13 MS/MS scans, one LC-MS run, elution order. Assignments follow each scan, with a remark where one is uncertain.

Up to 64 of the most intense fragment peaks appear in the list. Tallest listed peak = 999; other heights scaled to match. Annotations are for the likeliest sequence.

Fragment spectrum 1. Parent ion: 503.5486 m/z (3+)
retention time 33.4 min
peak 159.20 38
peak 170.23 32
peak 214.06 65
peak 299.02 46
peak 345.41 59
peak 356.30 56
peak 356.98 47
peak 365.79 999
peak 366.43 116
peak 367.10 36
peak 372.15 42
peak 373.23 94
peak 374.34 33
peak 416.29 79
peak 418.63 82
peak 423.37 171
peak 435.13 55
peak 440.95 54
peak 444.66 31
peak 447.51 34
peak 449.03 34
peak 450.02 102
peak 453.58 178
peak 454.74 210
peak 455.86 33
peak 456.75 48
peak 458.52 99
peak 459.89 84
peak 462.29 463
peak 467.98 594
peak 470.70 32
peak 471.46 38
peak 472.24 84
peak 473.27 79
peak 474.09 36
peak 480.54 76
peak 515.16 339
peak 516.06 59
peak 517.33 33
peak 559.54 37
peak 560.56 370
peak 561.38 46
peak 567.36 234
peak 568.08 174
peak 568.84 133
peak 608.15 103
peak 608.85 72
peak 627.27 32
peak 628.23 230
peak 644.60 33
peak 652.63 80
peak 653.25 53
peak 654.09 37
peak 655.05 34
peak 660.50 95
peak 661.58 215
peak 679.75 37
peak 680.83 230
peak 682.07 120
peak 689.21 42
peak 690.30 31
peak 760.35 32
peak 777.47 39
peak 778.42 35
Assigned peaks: nothing assigned
Top candidate: unidentified

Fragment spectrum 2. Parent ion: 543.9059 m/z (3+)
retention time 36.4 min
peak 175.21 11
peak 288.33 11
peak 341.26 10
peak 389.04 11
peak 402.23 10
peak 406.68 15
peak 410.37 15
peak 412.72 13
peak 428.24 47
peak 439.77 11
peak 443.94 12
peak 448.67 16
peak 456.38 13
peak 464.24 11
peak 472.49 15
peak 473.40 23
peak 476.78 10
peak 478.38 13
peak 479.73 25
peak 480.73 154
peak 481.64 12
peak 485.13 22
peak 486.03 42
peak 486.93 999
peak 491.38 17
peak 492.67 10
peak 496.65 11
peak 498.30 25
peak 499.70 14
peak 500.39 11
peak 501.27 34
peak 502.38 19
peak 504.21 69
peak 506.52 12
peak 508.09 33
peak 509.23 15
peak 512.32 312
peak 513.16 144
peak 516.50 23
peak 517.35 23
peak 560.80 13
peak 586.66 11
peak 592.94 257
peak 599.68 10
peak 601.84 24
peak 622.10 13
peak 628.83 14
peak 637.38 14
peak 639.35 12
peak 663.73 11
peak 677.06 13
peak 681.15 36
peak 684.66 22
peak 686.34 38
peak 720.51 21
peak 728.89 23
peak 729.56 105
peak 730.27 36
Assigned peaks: nothing assigned
Top candidate: none found

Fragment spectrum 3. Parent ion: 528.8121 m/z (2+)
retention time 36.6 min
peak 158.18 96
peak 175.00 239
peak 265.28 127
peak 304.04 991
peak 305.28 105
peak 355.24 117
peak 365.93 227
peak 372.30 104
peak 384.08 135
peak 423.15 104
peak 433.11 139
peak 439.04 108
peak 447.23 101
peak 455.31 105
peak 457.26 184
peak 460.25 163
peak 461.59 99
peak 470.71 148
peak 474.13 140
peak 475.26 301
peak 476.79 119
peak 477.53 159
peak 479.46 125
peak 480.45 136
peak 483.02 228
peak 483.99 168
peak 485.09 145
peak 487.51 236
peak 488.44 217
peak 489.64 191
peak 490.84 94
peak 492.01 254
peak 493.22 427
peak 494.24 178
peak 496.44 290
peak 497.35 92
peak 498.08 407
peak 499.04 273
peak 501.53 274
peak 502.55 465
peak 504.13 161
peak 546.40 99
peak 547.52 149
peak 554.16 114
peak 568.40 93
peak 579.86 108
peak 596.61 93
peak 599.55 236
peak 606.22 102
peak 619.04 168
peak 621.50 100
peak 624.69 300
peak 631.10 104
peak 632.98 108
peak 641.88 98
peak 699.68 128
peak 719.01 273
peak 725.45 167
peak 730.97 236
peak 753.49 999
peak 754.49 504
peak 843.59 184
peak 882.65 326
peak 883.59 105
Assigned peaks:
y1-NH3: 158.18
y1: 175.00
y2: 304.04
y6²⁺: 365.93
y4: 546.40
b5: 624.69
b6: 753.49
b6 M+1: 754.49
y7: 843.59
b7: 882.65
b7 M+1: 883.59
Top candidate: (cam)-RLALLEER
Reliability: 80%

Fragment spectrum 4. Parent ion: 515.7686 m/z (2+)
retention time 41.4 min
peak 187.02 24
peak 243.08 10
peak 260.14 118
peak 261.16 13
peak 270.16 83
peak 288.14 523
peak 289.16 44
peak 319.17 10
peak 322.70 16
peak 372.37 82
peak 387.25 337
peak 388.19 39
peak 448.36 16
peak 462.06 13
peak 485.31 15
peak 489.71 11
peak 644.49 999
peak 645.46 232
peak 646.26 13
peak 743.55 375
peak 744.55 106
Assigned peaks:
a2: 260.14
b2-H2O: 270.16
b2: 288.14
y7²⁺: 372.37
b3: 387.25
b3 M+1: 388.19
y6: 644.49
y6 M+1: 645.46
y7: 743.55
y7 M+1: 744.55
Top candidate: TWVPVEGSR
Reliability: 99%
Elemental formula: C46H71N13O14
Theoretical neutral mass: 1029.5243 Da
From protein: Zona pellucida sperm-binding protein 3 (ZP3, P79762)

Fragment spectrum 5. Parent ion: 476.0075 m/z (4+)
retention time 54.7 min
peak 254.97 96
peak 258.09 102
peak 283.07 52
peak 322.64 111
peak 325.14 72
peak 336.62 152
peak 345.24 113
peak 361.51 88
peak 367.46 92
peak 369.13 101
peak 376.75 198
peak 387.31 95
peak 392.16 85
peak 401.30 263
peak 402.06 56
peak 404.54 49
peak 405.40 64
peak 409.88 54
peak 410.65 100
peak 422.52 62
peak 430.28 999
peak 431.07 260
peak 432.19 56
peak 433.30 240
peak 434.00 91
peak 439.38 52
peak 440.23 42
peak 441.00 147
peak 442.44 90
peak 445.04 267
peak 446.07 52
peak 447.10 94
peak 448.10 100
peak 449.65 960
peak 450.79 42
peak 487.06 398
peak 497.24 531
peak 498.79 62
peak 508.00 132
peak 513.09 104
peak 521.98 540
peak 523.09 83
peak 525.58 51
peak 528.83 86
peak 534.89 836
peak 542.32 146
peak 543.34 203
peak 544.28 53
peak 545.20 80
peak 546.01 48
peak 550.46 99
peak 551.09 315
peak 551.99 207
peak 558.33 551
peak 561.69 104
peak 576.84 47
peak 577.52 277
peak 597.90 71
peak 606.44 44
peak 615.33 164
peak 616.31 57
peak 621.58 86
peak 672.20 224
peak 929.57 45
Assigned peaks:
y5²⁺: 345.24
b6²⁺: 401.30
b3 or y7²⁺: 430.28
y8²⁺: 487.06
b8²⁺: 521.98
b4: 543.34
b4 M+1: 544.28
b9²⁺: 550.46
y9²⁺: 551.09
b10-H2O²⁺: 597.90
y10²⁺: 615.33
b7: 929.57
Top candidate: IRC(cam)LEEQLGLC(cam)P(ox)LKR
Reliability: 65%

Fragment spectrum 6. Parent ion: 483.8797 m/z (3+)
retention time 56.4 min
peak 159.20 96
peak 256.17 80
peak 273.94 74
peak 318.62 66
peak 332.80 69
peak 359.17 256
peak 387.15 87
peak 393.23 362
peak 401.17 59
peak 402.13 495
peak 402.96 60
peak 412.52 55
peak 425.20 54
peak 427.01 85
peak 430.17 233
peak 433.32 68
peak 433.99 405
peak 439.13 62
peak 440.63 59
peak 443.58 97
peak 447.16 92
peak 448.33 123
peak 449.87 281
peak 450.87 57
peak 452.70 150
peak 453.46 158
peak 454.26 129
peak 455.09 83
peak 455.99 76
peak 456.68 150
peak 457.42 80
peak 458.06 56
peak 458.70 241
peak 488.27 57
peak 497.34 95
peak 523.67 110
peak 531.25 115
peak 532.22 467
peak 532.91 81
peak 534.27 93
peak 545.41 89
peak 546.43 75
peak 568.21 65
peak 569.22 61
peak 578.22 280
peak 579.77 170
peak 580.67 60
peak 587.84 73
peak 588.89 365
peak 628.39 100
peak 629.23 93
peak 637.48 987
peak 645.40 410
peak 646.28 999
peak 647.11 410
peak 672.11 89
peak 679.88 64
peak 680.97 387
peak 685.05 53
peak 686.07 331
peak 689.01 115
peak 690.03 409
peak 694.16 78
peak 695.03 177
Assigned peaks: nothing assigned
Top candidate: no confident match

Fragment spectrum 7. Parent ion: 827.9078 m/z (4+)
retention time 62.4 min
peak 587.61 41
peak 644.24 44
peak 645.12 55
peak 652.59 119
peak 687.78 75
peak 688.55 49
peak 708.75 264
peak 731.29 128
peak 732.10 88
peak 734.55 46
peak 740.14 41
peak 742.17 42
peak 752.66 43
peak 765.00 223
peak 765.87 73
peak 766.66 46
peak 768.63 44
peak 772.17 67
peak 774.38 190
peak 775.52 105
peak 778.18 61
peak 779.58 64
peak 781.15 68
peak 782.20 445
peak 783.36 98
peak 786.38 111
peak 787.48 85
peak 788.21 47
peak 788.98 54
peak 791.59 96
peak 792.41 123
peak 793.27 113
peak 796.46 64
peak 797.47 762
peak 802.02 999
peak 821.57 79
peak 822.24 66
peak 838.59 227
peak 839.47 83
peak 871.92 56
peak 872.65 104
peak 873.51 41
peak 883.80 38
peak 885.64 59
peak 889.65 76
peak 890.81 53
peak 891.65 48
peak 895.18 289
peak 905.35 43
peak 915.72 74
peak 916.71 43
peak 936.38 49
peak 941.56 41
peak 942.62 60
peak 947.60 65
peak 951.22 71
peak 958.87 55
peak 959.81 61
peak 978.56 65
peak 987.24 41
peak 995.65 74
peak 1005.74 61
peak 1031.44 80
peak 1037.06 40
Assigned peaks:
y11²⁺: 652.59
y14²⁺: 782.20
y15²⁺: 838.59
y16²⁺: 895.18
Top candidate: ADLH(cam)VDMGPDGNLQLLTSAC(cam)RPTVQAQSTR
Reliability: 10%
Next best: (cam)-ADLHVDMGPDGNLQLLTSAC(cam)RPTVQAQSTR (prob. 10%); ADLHVD(cam)MGPDGNLQLLTSAC(cam)RPTVQAQSTR (prob. 10%); AD(cam)LHVDMGPDGNLQLLTSAC(cam)RPTVQAQSTR (prob. 10%)
Localization is not certain.

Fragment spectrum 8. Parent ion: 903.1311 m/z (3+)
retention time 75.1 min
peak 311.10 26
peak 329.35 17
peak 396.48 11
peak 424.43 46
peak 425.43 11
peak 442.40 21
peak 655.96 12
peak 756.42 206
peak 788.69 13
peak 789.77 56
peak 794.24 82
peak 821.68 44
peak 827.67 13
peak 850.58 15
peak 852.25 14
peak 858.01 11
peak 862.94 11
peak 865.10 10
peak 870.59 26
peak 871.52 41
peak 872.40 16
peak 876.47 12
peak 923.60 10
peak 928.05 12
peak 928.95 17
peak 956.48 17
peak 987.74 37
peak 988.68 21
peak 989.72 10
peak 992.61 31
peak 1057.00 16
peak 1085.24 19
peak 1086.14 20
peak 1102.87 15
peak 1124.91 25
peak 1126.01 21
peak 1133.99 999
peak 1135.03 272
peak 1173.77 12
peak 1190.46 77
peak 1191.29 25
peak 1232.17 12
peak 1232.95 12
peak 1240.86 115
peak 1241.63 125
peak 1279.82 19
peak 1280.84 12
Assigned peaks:
b4-H2O: 424.43
b4-H2O M+1: 425.43
b4: 442.40
y21³⁺: 756.42
y15²⁺: 789.77
y22³⁺: 794.24
y9: 987.74
y9 M+1: 988.68
y18²⁺: 992.61
y21-H2O²⁺: 1124.91
y21²⁺: 1133.99
y22²⁺: 1190.46
y23²⁺: 1240.86
Top candidate: VQTLPGQENYPAVHAN(deam)GIQSQVLSR
Reliability: 75%
Next best: VQTLPGQENYPAVHANGIQ(deam)SQVLSR (prob. 5%); VQTLPGQENYPAVHANGIQSQ(deam)VLSR (prob. 5%)
Localization is not certain.
From protein: Cochlin (COCH, O42163)

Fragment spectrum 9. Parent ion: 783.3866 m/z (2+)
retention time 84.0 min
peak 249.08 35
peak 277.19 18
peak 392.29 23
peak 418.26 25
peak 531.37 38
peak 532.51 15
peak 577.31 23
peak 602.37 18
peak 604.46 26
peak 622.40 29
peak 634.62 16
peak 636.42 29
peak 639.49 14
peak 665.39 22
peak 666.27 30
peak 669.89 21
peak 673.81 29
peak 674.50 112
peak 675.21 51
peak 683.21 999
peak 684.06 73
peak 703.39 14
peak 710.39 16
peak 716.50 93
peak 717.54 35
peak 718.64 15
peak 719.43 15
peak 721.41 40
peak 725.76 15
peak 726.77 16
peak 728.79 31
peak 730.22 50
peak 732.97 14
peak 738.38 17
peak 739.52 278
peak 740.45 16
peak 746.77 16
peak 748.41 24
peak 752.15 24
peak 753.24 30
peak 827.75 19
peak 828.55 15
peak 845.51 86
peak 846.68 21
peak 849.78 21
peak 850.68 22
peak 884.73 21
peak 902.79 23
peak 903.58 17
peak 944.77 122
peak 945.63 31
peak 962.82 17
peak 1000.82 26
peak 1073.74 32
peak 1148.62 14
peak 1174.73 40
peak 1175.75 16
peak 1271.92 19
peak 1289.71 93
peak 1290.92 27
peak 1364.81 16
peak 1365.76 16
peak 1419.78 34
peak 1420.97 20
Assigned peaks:
b3: 392.29
y4: 418.26
y5: 531.37
y5 M+1: 532.51
b5-H2O: 604.46
b5: 622.40
y12-H2O²⁺: 636.42
b6-H2O: 703.39
y7: 716.50
y7 M+1: 717.54
b6: 721.41
y8: 845.51
y8 M+1: 846.68
y9: 944.77
y9 M+1: 945.63
y10: 1073.74
b10: 1148.62
y11: 1174.73
y11 M+1: 1175.75
y12: 1289.71
b13: 1419.78
b13 M+1: 1420.97
Top candidate: YIDTEVENAIN(deam)GVK
Reliability: 95%
Elemental formula: C68H108N16O26
Theoretical neutral mass: 1564.7621 Da

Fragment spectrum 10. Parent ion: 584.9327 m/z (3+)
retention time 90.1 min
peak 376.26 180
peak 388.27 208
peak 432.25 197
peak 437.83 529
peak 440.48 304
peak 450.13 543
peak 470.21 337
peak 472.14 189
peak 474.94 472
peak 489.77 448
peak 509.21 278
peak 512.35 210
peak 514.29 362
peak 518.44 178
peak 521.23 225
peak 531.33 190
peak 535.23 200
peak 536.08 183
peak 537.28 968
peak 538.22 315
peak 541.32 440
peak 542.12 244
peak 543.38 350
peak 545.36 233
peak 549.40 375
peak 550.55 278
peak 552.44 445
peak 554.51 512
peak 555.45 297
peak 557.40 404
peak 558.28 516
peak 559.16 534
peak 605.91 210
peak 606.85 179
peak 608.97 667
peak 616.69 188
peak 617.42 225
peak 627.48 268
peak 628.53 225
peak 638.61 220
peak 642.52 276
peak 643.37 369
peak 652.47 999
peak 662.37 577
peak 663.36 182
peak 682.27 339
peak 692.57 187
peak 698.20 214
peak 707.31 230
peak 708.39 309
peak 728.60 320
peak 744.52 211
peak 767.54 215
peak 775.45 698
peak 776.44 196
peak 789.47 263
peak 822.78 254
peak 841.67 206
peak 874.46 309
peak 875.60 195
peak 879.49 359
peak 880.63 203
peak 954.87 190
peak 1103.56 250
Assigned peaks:
y3-H2O: 432.25
b8²⁺: 437.83
y8²⁺: 440.48
y9²⁺: 489.77
a5: 535.23
y4: 537.28
y4 M+1: 538.22
b11-H2O²⁺: 543.38
b11²⁺: 552.44
b12²⁺: 608.97
b13-H2O²⁺: 643.37
b13²⁺: 652.47
b6: 662.37
b6 M+1: 663.36
y6: 707.31
b7: 775.45
b7 M+1: 776.44
b8: 874.46
b8 M+1: 875.60
y8: 879.49
y8 M+1: 880.63
b11: 1103.56
Top candidate: C(cam)SDEAVLVGDGLSW(diox)GR
Reliability: 85%
Elemental formula: C72H113N21O28S
Theoretical neutral mass: 1751.7785 Da
From protein: Vitelline membrane outer layer protein 1 (VMO1, P41366)

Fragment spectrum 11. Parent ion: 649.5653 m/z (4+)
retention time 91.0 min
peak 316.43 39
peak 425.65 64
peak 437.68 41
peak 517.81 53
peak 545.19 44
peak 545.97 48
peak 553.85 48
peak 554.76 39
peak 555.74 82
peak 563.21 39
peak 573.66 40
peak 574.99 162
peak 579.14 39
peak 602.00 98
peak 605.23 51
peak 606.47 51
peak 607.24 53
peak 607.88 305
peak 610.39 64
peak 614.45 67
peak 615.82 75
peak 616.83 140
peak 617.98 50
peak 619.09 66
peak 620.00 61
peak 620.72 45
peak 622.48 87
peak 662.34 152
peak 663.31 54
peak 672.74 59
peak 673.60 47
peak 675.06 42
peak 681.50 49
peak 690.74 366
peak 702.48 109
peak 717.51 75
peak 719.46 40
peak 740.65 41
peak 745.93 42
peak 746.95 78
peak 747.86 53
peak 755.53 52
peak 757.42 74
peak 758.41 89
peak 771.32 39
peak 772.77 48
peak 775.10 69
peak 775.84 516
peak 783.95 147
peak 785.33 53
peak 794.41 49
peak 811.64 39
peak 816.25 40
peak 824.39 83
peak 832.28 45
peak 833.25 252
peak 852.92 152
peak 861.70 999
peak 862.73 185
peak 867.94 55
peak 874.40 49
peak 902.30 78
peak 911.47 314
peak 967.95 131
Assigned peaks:
y14³⁺: 555.74
b5: 563.21
y15³⁺: 574.99
y16³⁺: 607.88
b6: 662.34
b6 M+1: 663.31
y11²⁺: 690.74
y19³⁺: 702.48
y12²⁺: 746.95
y13²⁺: 775.84
y14-NH3²⁺ or y14-H2O²⁺: 824.39
y14²⁺: 833.25
y15-NH3²⁺ or y15-H2O²⁺: 852.92
y15²⁺: 861.70
b8: 874.40
y17²⁺: 967.95
Top candidate: C(cam)SDEAVLVGDGLSWGRFGPW(ox)SKR
Reliability: 15%
Next best: C(cam)SDEAVLVGDGLSWGRFGP(ox)WSKR (prob. 15%); C(cam)SDEAVLVGDGLSW(ox)GRFGPWSKR (prob. 5%)
Localization is not certain.

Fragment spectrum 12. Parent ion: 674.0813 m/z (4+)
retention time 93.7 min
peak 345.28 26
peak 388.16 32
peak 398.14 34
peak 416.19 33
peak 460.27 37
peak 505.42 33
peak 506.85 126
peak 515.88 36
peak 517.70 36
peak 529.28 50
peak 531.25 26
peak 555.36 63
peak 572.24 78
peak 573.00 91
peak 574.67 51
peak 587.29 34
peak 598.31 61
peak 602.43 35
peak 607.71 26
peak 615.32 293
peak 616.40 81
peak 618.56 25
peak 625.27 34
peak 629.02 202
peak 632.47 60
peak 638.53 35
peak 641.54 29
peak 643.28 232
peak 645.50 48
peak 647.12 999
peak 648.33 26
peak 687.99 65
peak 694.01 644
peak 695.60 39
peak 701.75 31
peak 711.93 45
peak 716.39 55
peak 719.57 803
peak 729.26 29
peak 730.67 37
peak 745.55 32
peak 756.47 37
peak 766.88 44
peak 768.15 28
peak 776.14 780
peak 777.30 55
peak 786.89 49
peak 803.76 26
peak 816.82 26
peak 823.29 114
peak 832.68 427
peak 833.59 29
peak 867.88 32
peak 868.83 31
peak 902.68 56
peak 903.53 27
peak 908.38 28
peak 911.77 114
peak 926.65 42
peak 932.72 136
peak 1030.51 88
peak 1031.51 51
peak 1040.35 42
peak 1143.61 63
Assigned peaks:
b3: 388.16
b5-NH3: 598.31
b5: 615.32
b5 M+1: 616.40
b11²⁺: 629.02
y19³⁺: 694.01
y13²⁺: 719.57
y14²⁺: 776.14
y15²⁺: 832.68
y17²⁺: 911.77
b9: 1030.51
b9 M+1: 1031.51
b10: 1143.61
Top candidate: NLC(cam)NIPC(cam)SALLSSDITASVNC(cam)AK(cam)K
Reliability: 25%
Next best: NLC(cam)NIPC(cam)SALLSSD(cam)ITASVNC(cam)AKK (prob. 5%)
Localization is not certain.

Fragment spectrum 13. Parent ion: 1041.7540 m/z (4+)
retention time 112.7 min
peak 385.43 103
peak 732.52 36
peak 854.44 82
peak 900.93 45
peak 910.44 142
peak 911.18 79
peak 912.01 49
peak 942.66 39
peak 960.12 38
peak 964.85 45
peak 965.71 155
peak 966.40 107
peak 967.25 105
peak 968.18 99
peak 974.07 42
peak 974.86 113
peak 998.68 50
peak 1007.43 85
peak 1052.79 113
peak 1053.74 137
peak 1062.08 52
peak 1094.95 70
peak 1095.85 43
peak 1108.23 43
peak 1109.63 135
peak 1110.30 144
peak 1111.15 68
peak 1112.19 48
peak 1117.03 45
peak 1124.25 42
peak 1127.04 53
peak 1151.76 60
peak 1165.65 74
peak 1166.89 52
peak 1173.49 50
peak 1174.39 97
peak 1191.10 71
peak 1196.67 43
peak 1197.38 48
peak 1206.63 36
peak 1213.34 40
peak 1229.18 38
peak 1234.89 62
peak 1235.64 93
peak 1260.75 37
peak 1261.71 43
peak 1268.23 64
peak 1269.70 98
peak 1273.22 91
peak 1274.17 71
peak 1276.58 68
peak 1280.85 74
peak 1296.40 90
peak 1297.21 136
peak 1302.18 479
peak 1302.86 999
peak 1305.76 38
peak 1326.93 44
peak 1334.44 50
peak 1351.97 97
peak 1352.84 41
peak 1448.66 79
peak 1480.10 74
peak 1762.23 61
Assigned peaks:
y3: 385.43
y15²⁺: 854.44
y8: 965.71
b16²⁺: 974.07
y9: 1052.79
y20²⁺: 1109.63
y10: 1151.76
b10: 1269.70
y33³⁺: 1273.22
y11: 1280.85
y34³⁺: 1302.18
b23-H2O²⁺: 1334.44
y12: 1351.97
y12 M+1: 1352.84
y26²⁺: 1448.66
Top candidate: LM(ox)SDDW(diox)STERPFTGFQLGDILNIQAEVSTENHVPLR
Reliability: 25%
Next best: LMSDDW(diox)STERP(ox)FTGFQLGDILNIQAEVSTENHVPLR (prob. 5%)
Localization is not certain.

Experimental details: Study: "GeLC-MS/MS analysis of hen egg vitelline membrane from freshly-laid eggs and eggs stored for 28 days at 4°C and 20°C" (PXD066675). Sample species: Gallus gallus. Experimental condition: strain: Lohmann Tradition laying hens; material: egg vitelline membrane; time: 28 days storage; treatment: storage at 4 °C. Protease used: trypsin. Acquisition instrument: LTQ Orbitrap Velos. Fragment m/z values are accurate only to about 0.5.